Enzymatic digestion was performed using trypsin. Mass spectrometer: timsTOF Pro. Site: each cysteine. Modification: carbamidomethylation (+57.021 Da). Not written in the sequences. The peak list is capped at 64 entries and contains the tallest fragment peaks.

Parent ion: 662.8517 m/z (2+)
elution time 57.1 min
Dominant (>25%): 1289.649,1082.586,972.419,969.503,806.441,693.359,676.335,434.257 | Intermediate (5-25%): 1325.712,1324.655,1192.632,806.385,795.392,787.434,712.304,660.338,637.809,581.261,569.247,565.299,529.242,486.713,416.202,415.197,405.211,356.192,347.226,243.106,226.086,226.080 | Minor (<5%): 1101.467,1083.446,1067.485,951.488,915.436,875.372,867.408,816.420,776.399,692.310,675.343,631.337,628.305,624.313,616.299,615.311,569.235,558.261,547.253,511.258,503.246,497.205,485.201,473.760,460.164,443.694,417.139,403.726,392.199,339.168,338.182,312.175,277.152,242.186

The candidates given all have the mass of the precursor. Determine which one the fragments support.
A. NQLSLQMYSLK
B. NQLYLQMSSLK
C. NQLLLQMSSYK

The answer is B. Matched b and y fragment ions: 5 for A, 10 for B and 4 for C.

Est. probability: 0.99
Peak labels:
m/z 347.226: y3
m/z 434.257: y4
m/z 565.299: y5
m/z 693.359: y6
m/z 806.441: y7
m/z 403.726: y7++
m/z 969.503: y8
m/z 1082.586: y9
m/z 243.106: b2
m/z 356.192: b3
m/z 242.186: y2-H2O
m/z 675.343: y6-H2O
m/z 676.335: y6-NH3
m/z 951.488: y8-H2O
m/z 1192.632: y10-H2O
m/z 226.080: b2-NH3
m/z 338.182: b3-H2O
m/z 339.168: b3-NH3
m/z 615.311: b5-NH3
m/z 277.152: LY internal
m/z 405.211: QLY internal